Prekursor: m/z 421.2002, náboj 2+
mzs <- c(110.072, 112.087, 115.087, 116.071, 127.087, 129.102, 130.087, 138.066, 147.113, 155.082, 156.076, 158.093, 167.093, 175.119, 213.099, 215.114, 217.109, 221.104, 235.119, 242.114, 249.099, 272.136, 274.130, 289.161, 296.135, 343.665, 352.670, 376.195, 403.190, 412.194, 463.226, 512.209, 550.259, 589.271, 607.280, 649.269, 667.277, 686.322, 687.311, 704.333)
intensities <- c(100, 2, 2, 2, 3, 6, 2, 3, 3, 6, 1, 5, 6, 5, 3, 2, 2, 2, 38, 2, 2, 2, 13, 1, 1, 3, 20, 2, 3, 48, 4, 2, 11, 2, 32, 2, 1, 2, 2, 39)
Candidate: HPGSSSGGR (very high)
Mods: none
Formula: C32H52N14O13
Mass error: +2.4 ppm
Intensity explained: 90%
Bonds covered: 7 of 8
Protein's organism: Homo sapiens
Observed mass: 840.386 Da
Specificity: one end was not made by the enzyme
Residues whose order the peaks leave open: none
Identified fragments: immonium H = 110.072 | prec-H2O²⁺ = 412.194 | y8 = 704.333 | b2 = 235.119 | y7 = 607.280 | y8²⁺ = 352.670 | b3-H2O = 274.130 | y6 = 550.259 | int PG = 155.082 | y1 = 175.119 | y1-NH3 = 158.093 | y5 = 463.226 | y8-H2O²⁺ = 343.665 | int PG-CO = 127.087 | immonium R-NH3 = 112.087 | int PGS = 242.114 | y4 = 376.195 | y8-NH3 = 687.311 | y7-H2O = 589.271 | y8-H2O = 686.322 | y2-NH3 = 215.114 | y3-NH3 = 272.136 | b8-H2O = 649.269 | b2-H2O = 217.109 | y3 = 289.161 | b8 = 667.277

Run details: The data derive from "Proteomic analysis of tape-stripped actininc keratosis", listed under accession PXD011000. Source organism: Homo sapiens. Proteins were digested with trypsin. The measurements used Q Exactive as the mass spectrometer and HCD for fragmentation.